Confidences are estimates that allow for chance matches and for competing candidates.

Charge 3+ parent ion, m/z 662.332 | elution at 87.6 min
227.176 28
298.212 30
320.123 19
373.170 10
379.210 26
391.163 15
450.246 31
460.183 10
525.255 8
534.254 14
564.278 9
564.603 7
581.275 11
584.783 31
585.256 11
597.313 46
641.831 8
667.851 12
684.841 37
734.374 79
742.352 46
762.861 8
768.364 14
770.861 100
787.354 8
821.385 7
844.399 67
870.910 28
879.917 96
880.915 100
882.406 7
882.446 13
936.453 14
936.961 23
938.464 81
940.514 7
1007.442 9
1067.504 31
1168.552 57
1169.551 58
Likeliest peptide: ILAFGDSITEGFHFAGFR
P(correct): 0.65
Alternatives: ILAFGDSLTEGFHFAGFR - 0.30
These differ only by I and L, which have the same mass.
Assignments for the leading candidate: 379.210: y3 +GFR, 450.246: y4 +A, 597.313: y5 +F, 734.374: y6 +H, 938.464: y8 +GF, 1067.504: y9 +E, 534.254: y9^2+, 1168.552: y10 +T, 584.783: y10^2+, 684.841: y12^2+ +SI, 742.352: y13^2+ +D, 770.861: y14^2+ +G, 844.399: y15^2+ +F, 879.917: y16^2+ +A, 936.453: y17^2+ +L, 227.176: b2 +IL, 298.212: b3 +A, 525.255: y9-H2O^2+, 870.910: y16-H2O^2+, 320.123: internal FGD, 373.170: internal GDSI, 391.163: internal AFGD, 936.961: y17^2+ isotope, 1169.551: y10 isotope

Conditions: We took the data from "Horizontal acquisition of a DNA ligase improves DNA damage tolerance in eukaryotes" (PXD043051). Species: Adineta vaga. Experimental condition: material: whole animal soluble protein extract. Digest: trypsin. The instrument was timsTOF Pro.